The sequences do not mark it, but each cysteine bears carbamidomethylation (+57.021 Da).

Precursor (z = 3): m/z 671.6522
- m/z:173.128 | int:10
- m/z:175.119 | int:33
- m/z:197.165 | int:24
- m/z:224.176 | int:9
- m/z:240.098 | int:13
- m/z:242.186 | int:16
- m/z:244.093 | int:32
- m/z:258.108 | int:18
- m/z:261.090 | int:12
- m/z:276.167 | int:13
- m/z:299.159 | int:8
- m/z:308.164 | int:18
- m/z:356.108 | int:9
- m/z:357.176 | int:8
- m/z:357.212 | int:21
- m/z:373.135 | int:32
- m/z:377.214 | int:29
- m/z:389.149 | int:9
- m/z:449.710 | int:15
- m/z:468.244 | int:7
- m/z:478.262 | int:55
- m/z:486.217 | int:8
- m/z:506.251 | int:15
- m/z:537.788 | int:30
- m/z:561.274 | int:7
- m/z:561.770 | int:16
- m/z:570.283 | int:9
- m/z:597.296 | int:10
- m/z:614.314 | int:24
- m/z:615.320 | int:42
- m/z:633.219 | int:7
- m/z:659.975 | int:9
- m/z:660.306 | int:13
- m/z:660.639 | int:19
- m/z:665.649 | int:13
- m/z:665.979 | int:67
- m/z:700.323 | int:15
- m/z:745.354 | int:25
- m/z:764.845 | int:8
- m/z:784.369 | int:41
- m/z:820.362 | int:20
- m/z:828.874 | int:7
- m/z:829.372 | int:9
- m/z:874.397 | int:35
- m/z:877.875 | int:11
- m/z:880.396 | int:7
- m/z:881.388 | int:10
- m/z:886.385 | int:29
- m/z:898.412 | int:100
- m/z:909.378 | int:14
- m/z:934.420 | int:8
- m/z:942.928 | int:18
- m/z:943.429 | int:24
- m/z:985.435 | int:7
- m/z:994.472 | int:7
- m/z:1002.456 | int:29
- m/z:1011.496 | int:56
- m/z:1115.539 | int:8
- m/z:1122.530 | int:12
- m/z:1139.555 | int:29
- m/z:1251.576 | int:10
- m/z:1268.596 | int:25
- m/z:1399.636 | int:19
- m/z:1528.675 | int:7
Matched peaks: no assignments
Plausible peptides: not identified
Observed mass: 2011.935 Da

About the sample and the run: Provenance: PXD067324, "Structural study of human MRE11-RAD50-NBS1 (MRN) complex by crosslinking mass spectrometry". Sample species: Homo sapiens. Conditions of this sample: material: purified recombinant MRN complex with ATM and DNA; strain: Expi293F (expression host); treatment: BS3 crosslinking with 80 bp dsDNA, ATP and ATM; extract: in-gel trypsin digest. Digested with trypsin. Mass spectrometer used: Orbitrap Exploris 480. Processing: isotope clusters collapsed and converted to charge 1; other peaks left as measured.